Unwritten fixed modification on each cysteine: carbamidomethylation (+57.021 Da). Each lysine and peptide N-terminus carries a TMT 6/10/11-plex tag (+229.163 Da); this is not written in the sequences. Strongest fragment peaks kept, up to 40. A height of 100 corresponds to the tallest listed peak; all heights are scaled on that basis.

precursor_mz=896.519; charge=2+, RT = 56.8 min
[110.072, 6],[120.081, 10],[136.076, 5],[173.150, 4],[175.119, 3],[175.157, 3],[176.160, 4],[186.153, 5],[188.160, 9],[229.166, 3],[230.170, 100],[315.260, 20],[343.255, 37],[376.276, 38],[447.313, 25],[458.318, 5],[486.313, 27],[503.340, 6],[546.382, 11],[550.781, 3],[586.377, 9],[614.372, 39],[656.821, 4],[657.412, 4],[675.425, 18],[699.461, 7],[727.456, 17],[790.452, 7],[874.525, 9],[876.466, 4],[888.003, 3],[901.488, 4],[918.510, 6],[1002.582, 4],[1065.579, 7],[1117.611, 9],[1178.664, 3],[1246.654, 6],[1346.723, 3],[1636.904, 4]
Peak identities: y1 376.276, y2 447.313, y3 546.382, y4 675.425, y5 790.452, y6 918.510, y7 1065.579, y8 1178.664, b1 343.255, b2 486.313, b3 614.372, b4 727.456, b5 874.525, b6 1002.582, b7 1117.611, b8 1246.654, y4-H2O 657.412, y6-NH3 901.488, a1 315.260, a2 458.318, a3 586.377, a4 699.461, p-NH3^2+ 888.003, immonium F 120.081, whole tag 230.170
Peptide candidates:
1. LE[Methyl]QLFQDEVAK, 90%
Molecular formula: C76[13C]8H136N16[15N]2O24 | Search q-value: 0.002 | Residues whose order the peaks leave open: none

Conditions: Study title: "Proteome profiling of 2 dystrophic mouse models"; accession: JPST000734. Sample origin: Mus musculus. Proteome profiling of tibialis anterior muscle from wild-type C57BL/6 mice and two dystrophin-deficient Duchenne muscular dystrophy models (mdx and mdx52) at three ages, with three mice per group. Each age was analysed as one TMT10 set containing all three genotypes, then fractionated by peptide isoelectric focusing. Sample conditions: strain: C57BL/6 background; material: tibialis anterior muscle; health: mixed: healthy and Duchenne muscular dystrophy models; time: 16 weeks of age; multiplexed genotypes: wild type, mdx, mdx52 (3 mice each); fraction: IEF fraction 45. Protease used: trypsin. For these measurements the instrument was Q Exactive and fragmentation was done by HCD.